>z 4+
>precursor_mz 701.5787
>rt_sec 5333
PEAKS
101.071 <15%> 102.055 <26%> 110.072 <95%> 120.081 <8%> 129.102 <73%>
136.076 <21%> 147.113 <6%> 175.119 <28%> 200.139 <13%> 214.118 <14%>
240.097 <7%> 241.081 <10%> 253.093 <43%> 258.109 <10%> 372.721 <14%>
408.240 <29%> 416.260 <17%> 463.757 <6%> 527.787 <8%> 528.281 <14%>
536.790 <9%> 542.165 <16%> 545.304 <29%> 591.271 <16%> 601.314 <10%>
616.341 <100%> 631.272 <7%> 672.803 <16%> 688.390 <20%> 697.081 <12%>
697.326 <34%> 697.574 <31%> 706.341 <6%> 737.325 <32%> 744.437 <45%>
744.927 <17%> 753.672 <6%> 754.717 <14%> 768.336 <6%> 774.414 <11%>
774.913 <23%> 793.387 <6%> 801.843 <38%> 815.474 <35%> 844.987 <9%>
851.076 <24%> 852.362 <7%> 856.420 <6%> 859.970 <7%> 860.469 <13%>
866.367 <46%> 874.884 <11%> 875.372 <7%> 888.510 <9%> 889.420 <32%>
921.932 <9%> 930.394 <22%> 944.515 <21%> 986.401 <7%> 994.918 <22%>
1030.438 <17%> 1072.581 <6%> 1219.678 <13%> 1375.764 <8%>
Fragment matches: 175.119 is y1 +R, 416.260 is y3 +LQ, 545.304 is y4 +E, 616.341 is y5 +A, 744.437 is y6 +K, 372.721 is y6^2, 815.474 is y7 +A, 408.240 is y7^2, 944.515 is y8 +E, 1072.581 is y9 +Q, 536.790 is y9^2, 601.314 is y10^2 +E, 754.717 is y18^3, 851.076 is y20^3 +C[+71.0371]D, 889.420 is y21^3 +D, 253.093 is b2 +HD, 542.165 is b4 +C[+71.0371]D, 768.336 is b6 +LL, 591.271 is b9^2 +REQ, 672.803 is b10^2 +Y, 737.325 is b11^2 +E, 801.843 is b12^2 +E, 866.367 is b13^2 +E, 930.394 is b14^2 +Q, 994.918 is b15^2 +E, 1030.438 is b16^2 +A, 753.672 is b18^3 +KA, 528.281 is y4-17, 463.757 is y8-18^2, 527.787 is y9-18^2, 986.401 is b15-17^2, 697.081 is precursor-18^4, 697.326 is precursor-17^4, 200.139 is int(AK), 240.097 is int(EQ-18), 258.109 is int(EQ), 101.071 is imm Q, 102.055 is imm E, 110.072 is imm H, 136.076 is imm Y, 697.574 is precursor-17^4 isotope
Top hit: HDC[+71.0371]DLLREQYEEEQEAKAELQR (prob. 75%)

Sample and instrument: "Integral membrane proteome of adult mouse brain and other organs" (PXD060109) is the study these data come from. Source organism: Mus musculus. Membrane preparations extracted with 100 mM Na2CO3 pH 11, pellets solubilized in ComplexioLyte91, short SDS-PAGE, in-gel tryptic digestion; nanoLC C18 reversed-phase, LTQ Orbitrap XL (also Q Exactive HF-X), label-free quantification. Experimental condition: genotype: wild type; material: skeletal muscle; extract: integral membrane fraction (carbonate-extracted); time: adult. The enzyme used for digestion was trypsin.